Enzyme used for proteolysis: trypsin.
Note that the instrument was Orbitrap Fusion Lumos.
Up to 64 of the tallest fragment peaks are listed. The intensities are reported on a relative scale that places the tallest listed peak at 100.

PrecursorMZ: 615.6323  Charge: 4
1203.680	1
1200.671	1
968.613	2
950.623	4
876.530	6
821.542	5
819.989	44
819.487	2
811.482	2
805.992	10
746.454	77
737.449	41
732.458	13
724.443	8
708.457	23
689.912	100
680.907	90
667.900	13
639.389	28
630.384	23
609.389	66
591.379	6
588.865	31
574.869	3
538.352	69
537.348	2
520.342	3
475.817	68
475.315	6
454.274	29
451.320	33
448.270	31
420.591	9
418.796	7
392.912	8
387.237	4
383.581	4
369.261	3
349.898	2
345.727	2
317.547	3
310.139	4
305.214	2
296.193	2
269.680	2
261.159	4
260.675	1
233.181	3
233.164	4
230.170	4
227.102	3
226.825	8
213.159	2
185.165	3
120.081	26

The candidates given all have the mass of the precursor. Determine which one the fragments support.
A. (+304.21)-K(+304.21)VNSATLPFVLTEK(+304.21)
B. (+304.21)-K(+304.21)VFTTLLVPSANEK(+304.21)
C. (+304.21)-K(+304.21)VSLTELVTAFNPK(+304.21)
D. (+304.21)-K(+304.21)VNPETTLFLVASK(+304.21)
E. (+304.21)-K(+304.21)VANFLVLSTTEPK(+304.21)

(+304.21)-K(+304.21)VNPETTLFLVASK(+304.21), labeled D.

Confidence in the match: confident
Peak labels: b7++ (689.912), b7-H2O++ (680.907), b8++ (746.454), y2 (538.352), b3++ (475.817), y3 (609.389), b9++ (819.989), b8-H2O++ (737.449), y1 (451.320), b5++ (588.865), b6++ (639.389), imm(F) (120.081), y4 (708.457), b6-H2O++ (630.384), b2++ (418.796), b10++ (876.530), y3-H2O (591.379), y5 (821.542), b3 (950.623), internal LF (261.159), internal LF-CO (233.164), internal LV-CO (185.165), y2-H2O (520.342), b1++ (369.261), internal PE (227.102), whole tag (305.214), y4-H2O++ (345.727), b9-NH3++ (811.482), y6 (968.613), internal LV (213.159), y2++ (269.680), y3-H2O++ (296.193), y2-H2O++ (260.675)